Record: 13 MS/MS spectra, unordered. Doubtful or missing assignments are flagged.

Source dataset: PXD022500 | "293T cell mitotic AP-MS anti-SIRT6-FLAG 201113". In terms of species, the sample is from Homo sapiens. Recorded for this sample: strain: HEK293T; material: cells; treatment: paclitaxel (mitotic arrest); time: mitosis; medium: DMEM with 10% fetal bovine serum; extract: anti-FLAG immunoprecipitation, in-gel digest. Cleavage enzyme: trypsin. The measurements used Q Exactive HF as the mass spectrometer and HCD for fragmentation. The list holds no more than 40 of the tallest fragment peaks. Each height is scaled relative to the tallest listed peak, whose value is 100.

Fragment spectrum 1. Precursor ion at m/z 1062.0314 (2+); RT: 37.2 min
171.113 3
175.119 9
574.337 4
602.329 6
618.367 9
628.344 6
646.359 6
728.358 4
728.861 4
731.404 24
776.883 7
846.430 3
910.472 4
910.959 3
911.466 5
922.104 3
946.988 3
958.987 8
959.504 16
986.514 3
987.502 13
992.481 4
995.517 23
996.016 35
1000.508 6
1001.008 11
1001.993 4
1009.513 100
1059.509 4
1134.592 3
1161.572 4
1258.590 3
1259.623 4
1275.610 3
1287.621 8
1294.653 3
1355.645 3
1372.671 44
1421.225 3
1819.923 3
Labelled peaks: 175.119 [y1 +R]; 731.404 [y6]; 846.430 [y7 +D]; 959.504 [y8 +I]; 1161.572 [y10 +SD]; 1275.610 [y11 +N]; 1372.671 [y12 +P]; 1258.590 [y11-NH3]; 1355.645 [y12-NH3]; 602.329 [b6-H2O]
Peptide matches: {"[Carbamidomethyl]-TPPLGPMPNSDIDLSNLER": "40%"}
Measured neutral mass: 2122.048 Da

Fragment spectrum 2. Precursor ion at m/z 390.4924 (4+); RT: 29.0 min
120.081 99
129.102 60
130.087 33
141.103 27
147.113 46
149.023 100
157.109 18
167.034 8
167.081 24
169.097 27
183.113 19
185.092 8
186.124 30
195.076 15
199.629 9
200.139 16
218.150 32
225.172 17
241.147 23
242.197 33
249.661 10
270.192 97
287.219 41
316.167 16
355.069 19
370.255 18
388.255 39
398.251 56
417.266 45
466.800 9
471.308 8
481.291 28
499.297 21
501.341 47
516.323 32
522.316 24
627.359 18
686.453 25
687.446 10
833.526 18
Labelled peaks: 147.113 [y1 +K]; 218.150 [y2 +A]; 388.255 [y4 +GL]; 501.341 [y5 +L]; 686.453 [y6 +K[Carbamidomethyl]]; 833.526 [y7 +F]; 417.266 [y7^2]; 466.800 [y8^2 +V]; 270.192 [b2 +RL]; 398.251 [b3 +Q]; 199.629 [b3^2]; 499.297 [b4 +T]; 627.359 [b5 +Q]; 129.102 [y1-H2O]; 130.087 [y1-NH3]; 200.139 [y2-H2O]; 522.316 [y9-NH3^2]; 481.291 [b4-H2O]; 241.147 [b4-H2O^2]; 242.197 [a2]; 370.255 [a3]; 120.081 [immonium F]
Peptide matches: {"RLQTQVFK[Carbamidomethyl]LGLAK": "90%"}
From protein: Small ribosomal subunit protein uS4 (RPS9, P46781); Position in protein: 109-121; Measured neutral mass: 1557.940 Da

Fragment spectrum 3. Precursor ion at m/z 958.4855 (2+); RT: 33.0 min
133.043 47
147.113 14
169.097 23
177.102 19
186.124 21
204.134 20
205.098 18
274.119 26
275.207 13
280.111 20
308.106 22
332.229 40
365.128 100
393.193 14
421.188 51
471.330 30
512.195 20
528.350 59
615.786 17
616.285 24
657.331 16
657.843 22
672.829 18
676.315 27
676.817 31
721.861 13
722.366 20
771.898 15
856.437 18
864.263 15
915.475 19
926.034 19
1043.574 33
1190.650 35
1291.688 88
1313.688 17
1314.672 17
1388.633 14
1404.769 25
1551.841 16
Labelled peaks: 204.134 [y1 +K[Carbamidomethyl]]; 332.229 [y2 +K]; 528.350 [y4 +PV]; 915.475 [y7 +EEE]; 1043.574 [y8 +K]; 1190.650 [y9 +F]; 1291.688 [y10 +T]; 1404.769 [y11 +I]; 1551.841 [y12 +F]; 856.437 [y13^2 +C[Carbamidomethyl]]; 205.098 [b2 +GF]; 365.128 [b3 +C[Carbamidomethyl]]; 512.195 [b4 +F]; 1388.633 [b11]; 186.124 [y1-H2O]; 177.102 [a2]; 280.111 [internal-FC[Carbamidomethyl]-CO]; 308.106 [internal-FC[Carbamidomethyl]]; 421.188 [internal-C[Carbamidomethyl]FI]; 133.043 [immonium C(cam)]
Peptide matches: {"GFC[Carbamidomethyl]FITFKEEEPVKK[Carbamidomethyl]": "45%", "GFC[Carbamidomethyl]FITFKEEEPVK[Carbamidomethyl]K": "25%"}
The site of the modification is ambiguous.
Measured neutral mass: 1914.956 Da

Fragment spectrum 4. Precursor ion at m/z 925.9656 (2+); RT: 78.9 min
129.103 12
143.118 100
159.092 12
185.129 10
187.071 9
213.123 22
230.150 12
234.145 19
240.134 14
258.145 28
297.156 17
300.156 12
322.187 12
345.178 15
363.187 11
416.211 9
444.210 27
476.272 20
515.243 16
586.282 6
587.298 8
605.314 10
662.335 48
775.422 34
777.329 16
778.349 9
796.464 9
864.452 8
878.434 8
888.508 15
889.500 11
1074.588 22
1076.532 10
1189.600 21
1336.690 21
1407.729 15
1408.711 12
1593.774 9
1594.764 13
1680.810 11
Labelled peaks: 234.145 [y2 +SK]; 363.187 [y3 +E]; 476.272 [y4 +I]; 605.314 [y5 +E]; 662.335 [y6 +G]; 775.422 [y7 +L]; 888.508 [y8 +L]; 1074.588 [y9 +W]; 1336.690 [y11 +FD]; 1407.729 [y12 +A]; 1593.774 [y14 +GE]; 1680.810 [y15 +S]; 258.145 [b2 +[Carbamidomethyl]-LS]; 444.210 [b4 +GE]; 515.243 [b5 +A]; 777.329 [b7 +FD]; 1189.600 [b10 +WLL]; 129.103 [y1-H2O]; 345.178 [y3-H2O]; 587.298 [y5-H2O]; 240.134 [b2-H2O]; 297.156 [b3-H2O]; 143.118 [a1]; 230.150 [a2]; 416.211 [a4]; 187.071 [internal-GE]; 300.156 [internal-LGE]; 159.092 [immonium W]
Peptide matches: {"[Carbamidomethyl]-LSGEAFDWLLGEIESK": "90%"}
From protein: DNA-directed RNA polymerase II subunit RPB1 (POLR2A, P24928); Position in protein: 1060-1075; Measured neutral mass: 1849.917 Da

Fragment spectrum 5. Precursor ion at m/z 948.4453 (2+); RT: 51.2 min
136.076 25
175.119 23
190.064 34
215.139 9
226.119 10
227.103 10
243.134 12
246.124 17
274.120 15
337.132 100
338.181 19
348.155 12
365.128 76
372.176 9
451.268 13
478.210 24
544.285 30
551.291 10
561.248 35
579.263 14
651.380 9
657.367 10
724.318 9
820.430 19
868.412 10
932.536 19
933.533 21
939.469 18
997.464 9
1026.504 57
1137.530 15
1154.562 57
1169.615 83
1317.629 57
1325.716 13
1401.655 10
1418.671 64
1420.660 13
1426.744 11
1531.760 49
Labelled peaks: 175.119 [y1 +R]; 338.181 [y2 +Y]; 451.268 [y3 +I]; 651.380 [y5 +SL]; 939.469 [y7 +C[Carbamidomethyl]Q]; 1026.504 [y8 +S]; 1154.562 [y9 +Q]; 1317.629 [y10 +Y]; 1418.671 [y11 +T]; 1531.760 [y12 +L]; 365.128 [b2 +[Carbamidomethyl]-C[Carbamidomethyl]F]; 478.210 [b3 +L]; 579.263 [b4 +T]; 1137.530 [y9-NH3]; 1401.655 [y11-NH3]; 561.248 [b4-H2O]; 724.318 [b5-H2O]; 190.064 [a1]; 337.132 [a2]; 215.139 [internal-LT]; 136.076 [immonium Y]
Peptide matches: {"[Carbamidomethyl]-C[Carbamidomethyl]FLTYQSC[Carbamidomethyl]QSLIYR": "70%"}
Measured neutral mass: 1894.876 Da

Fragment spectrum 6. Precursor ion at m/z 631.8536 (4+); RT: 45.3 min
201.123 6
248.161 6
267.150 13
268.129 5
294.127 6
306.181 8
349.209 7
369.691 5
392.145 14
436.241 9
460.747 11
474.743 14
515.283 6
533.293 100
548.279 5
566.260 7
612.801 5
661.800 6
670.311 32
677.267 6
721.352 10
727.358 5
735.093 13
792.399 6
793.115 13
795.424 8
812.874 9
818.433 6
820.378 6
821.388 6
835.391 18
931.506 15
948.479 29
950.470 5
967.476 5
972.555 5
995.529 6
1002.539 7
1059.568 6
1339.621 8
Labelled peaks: -
Peptide matches: none found
Measured neutral mass: 2523.385 Da

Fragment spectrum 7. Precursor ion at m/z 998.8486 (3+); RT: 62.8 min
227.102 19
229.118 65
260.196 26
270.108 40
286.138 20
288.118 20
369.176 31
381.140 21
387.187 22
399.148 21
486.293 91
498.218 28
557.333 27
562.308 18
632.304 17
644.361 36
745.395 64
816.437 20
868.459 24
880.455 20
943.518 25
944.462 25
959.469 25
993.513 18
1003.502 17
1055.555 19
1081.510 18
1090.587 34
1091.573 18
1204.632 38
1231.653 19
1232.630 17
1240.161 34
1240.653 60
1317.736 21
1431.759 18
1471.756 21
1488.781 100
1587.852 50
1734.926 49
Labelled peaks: 260.196 [y2 +LK]; 486.293 [y4 +PE]; 557.333 [y5 +A]; 644.361 [y6 +S]; 943.518 [y8 +NK[Carbamidomethyl]]; 1090.587 [y9 +F]; 1204.632 [y10 +N]; 1431.759 [y12 +NL]; 1488.781 [y13 +G]; 1587.852 [y14 +V]; 1734.926 [y15 +F]; 1240.161 [y22^2]; 229.118 [b2 +VE]; 286.138 [b3 +G]; 387.187 [b4 +T]; 1471.756 [y13-NH3]; 1231.653 [y22-NH3^2]; 369.176 [b4-H2O]; 498.218 [b5-H2O]; 227.102 [internal-EP]; 270.108 [internal-EGT-H2O]; 288.118 [internal-EGT]; 632.304 [internal-PTTAFN]; 1240.653 [y22^2 iso1]
Peptide matches: {"VEGTEPTTAFNLFVGNLNFNK[Carbamidomethyl]SAPELK": "75%"}
Measured neutral mass: 2993.524 Da

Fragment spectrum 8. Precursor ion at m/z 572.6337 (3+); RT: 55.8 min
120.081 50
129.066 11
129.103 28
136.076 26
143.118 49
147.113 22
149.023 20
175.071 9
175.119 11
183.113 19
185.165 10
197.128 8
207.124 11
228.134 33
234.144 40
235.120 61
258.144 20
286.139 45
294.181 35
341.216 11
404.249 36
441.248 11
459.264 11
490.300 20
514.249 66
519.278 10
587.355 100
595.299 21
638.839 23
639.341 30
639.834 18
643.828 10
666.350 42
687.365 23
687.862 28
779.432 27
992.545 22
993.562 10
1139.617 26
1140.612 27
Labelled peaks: 147.113 [y1 +K]; 294.181 [y2 +F]; 197.128 [y3^2 +V]; 490.300 [y4 +P]; 587.355 [y5 +P]; 286.139 [b2 +[Carbamidomethyl]-LD]; 514.249 [b4 +LD]; 129.103 [y1-H2O]; 143.118 [a1]; 258.144 [a2]; 441.248 [internal-PPVF]; 120.081 [immonium F]
Peptide matches: {"[Carbamidomethyl]-LDLDLTADSQPPVFK": "65%", "LD[Carbamidomethyl]LDLTADSQPPVFK": "5%"}
The site of the modification is ambiguous.
Measured neutral mass: 1714.879 Da

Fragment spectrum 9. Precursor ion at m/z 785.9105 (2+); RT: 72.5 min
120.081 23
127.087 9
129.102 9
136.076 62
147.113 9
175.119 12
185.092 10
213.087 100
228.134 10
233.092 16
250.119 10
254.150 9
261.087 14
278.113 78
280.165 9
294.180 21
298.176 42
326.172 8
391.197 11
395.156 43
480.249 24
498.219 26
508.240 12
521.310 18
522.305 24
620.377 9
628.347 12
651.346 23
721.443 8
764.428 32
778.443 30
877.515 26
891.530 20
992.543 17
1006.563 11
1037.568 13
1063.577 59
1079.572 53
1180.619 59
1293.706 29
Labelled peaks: 175.119 [y1 +R]; 522.305 [y4 +SIF]; 651.346 [y5 +E]; 764.428 [y6 +I]; 877.515 [y7 +I]; 992.543 [y8 +D]; 1079.572 [y9 +S]; 1180.619 [y10 +T]; 1293.706 [y11 +L]; 278.113 [b2 +YN]; 391.197 [b3 +L]; 261.087 [b2-NH3]; 250.119 [a2]; 228.134 [internal-NL]; 120.081 [immonium F]; 136.076 [immonium Y]
Peptide matches: {"YNLTSDIIESIFR": "90%"}
Measured neutral mass: 1569.806 Da

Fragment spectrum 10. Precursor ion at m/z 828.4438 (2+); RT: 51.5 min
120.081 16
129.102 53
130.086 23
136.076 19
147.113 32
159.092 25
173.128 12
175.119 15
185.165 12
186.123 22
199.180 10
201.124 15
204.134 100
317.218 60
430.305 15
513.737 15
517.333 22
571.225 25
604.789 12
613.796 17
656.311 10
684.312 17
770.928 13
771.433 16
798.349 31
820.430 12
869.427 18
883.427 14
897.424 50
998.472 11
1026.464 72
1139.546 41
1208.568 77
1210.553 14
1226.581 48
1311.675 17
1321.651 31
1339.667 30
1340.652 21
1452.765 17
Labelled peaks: 147.113 [y1 +K]; 204.134 [y2 +G]; 317.218 [y3 +L]; 430.305 [y4 +L]; 517.333 [y5 +S]; 770.928 [y13^2]; 571.225 [b4]; 684.312 [b5 +I]; 798.349 [b6 +N]; 897.424 [b7 +V]; 1026.464 [b8 +E]; 513.737 [b8^2]; 1139.546 [b9 +L]; 1226.581 [b10 +S]; 613.796 [b10^2]; 1339.667 [b11 +L]; 1452.765 [b12 +L]; 129.102 [y1-H2O]; 130.086 [y1-NH3]; 186.123 [y2-H2O]; 1208.568 [b10-H2O]; 604.789 [b10-H2O^2]; 1321.651 [b11-H2O]; 656.311 [a5]; 869.427 [a7]; 998.472 [a8]; 1311.675 [a11]; 173.128 [internal-LS-CO]; 201.124 [internal-LS]; 120.081 [immonium F]; 771.433 [y13^2 iso1]
Peptide matches: {"DFNH[Carbamidomethyl]INVELSLLGK": "65%"}
Measured neutral mass: 1654.873 Da

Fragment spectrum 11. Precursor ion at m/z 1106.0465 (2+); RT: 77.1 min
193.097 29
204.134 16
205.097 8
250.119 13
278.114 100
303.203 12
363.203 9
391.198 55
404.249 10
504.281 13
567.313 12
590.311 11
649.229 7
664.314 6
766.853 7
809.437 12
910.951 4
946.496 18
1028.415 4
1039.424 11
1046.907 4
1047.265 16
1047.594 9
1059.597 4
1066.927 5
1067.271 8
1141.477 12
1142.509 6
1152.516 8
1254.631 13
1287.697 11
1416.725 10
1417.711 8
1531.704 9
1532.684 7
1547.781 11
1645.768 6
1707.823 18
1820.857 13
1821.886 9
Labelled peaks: 204.134 [y2 +GK]; 303.203 [y3 +V]; 404.249 [y4 +T]; 567.313 [y5 +Y]; 809.437 [y7 +EI]; 946.496 [y8 +H]; 1059.597 [y9 +I]; 1287.697 [y11 +DL]; 1416.725 [y12 +E]; 1547.781 [y13 +M]; 1707.823 [y14 +C[Carbamidomethyl]]; 910.951 [y15^2 +I]; 278.114 [b2 +[Carbamidomethyl]-YG]; 391.198 [b3 +I]; 504.281 [b4 +I]; 664.314 [b5 +C[Carbamidomethyl]]; 1039.424 [b8 +MED]; 1152.516 [b9 +L]; 1531.704 [b12 +IHE]; 193.097 [a1]; 250.119 [a2]; 363.203 [a3]
Peptide matches: {"[Carbamidomethyl]-YGIIC[Carbamidomethyl]MEDLIHEIYTVGK": "75%"}
Measured neutral mass: 2210.078 Da

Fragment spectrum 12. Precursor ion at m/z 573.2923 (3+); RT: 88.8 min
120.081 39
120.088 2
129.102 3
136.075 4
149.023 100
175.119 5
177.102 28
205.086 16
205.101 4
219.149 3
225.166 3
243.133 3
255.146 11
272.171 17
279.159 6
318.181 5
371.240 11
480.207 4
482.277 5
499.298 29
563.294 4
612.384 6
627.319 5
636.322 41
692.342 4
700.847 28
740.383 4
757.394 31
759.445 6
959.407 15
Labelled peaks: 175.119 [y1 +R]; 272.171 [y2 +P]; 371.240 [y3 +V]; 499.298 [y4 +Q]; 612.384 [y5 +I]; 759.445 [y6 +F]; 636.322 [y10^2]; 700.847 [y11^2 +E]; 757.394 [y12^2 +L]; 205.101 [b2 +GF]; 318.181 [b3 +L]; 959.407 [b8]; 255.146 [y2-NH3]; 482.277 [y4-NH3]; 627.319 [y10-H2O^2]; 692.342 [y11-NH3^2]; 177.102 [a2]; 243.133 [internal-LE]; 120.081 [immonium F]
Peptide matches: {"GFLEFVEDFIQVPR and a sodium ion in place of a proton (+21.982 Da), position not fixed by the fragments": "90%"}
From protein: RNA-binding protein FXR1 (FXR1, P51114); Position in protein: 277-290; Measured neutral mass: 1716.855 Da

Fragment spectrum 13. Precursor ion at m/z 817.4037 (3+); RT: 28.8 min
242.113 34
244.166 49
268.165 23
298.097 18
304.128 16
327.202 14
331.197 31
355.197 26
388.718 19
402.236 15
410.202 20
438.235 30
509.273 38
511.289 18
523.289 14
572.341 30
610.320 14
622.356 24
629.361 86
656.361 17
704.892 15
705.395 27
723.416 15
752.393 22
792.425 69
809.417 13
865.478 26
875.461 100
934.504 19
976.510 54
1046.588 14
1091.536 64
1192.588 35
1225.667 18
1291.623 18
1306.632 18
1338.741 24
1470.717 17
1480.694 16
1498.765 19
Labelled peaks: -
Peptide matches: no reliable match
Measured neutral mass: 2449.189 Da